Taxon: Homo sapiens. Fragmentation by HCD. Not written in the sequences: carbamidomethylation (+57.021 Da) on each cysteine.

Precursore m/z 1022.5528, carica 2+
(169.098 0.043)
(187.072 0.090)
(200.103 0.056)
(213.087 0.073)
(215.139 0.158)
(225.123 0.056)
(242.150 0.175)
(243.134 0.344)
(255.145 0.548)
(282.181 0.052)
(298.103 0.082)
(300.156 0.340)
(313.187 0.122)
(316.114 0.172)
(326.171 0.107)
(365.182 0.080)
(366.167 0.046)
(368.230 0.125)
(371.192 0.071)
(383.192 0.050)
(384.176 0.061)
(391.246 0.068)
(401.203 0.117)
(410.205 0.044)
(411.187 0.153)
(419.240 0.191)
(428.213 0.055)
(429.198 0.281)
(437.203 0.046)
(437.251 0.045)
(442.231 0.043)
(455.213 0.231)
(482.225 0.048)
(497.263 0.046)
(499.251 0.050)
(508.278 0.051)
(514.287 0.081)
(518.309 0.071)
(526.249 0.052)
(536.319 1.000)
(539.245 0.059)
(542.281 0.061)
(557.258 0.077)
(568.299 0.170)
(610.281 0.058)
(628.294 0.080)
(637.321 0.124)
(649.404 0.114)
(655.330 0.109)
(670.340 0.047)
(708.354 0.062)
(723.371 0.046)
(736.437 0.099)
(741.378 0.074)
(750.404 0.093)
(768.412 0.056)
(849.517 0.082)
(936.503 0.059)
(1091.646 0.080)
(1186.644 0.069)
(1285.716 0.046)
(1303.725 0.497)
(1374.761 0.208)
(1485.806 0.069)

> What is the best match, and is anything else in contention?
LEGELQAPDLELSLPAIHV
How sure: secure, 99%
Also possible: none found

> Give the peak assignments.
536.319 (y5); 255.145 (y2); 1303.725 (y12); 243.134 (b2); 300.156 (b3); 429.198 (b4); 455.213 (int PDLE); 1374.761 (y13); 419.240 (int PAIH); 242.150 (int LQ); 316.114 (int EGE); 568.299 (int PDLEL); 215.139 (a2); 411.187 (b4-H2O); 368.230 (y3); 313.187 (int LQA); 401.203 (a4); 649.404 (y6); 655.330 (int PDLELS); 326.171 (int PDL); 736.437 (y7); 187.072 (int EG); 849.517 (y8); 298.103 (int EGE-H2O); 514.287 (a5); 1091.646 (y10); 741.378 (b7); 213.087 (int PD); 371.192 (int ELQ); 1485.806 (y14-NH3); 542.281 (b5); 225.123 (b2-H2O); 200.103 (int QA); 428.213 (int GELQ); 282.181 (int LPA); 670.340 (b6); 1285.716 (y12-H2O); 723.371 (b7-H2O); 442.231 (int ELQA); 169.098 (int AP)

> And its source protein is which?
Neuroblast differentiation-associated protein AHNAK (AHNAK, Q09666), residues 5113 to 5131.